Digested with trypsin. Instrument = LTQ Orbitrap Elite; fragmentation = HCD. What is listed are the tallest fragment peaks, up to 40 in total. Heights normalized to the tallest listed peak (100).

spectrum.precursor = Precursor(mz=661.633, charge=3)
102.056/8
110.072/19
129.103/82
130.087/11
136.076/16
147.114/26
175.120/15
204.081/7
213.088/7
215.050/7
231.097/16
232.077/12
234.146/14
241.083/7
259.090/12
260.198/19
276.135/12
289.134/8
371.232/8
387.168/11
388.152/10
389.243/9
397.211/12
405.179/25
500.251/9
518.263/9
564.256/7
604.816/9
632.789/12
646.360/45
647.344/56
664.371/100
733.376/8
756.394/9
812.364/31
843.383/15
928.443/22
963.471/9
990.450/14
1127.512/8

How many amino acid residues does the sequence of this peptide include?
A total of 15 residues.

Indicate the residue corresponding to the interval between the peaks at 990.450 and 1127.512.
Spacing 137.062 -> histidine (H), residue mass 137.059.

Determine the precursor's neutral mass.
From (m/z − 1.00728) × 3 we get 1981.877 Da.

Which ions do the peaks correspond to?
y1 +R	175.120
y6	843.383
y7 +F	990.450
y8 +H	1127.512
y8^2	564.256
y9^2 +H	632.789
y12^2 +PFD	812.364
b2 +AC[+57.0215]	232.077
a2	204.081
imm(E)	102.056
imm(H)	110.072

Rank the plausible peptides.
1) AC[+57.0215]KPFDHHFHEC[+57.0215]IER (99%)

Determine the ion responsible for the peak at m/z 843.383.
The peak at m/z 843.383 is y6: the last 6 residues (HECIER), charge 1+.

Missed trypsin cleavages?
The peptide contains none.

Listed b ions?
b2.

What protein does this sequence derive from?
Cytochrome b-c1 complex subunit 6, mitochondrial (QCR6, A0A1D8PJT8), residues 78 to 92.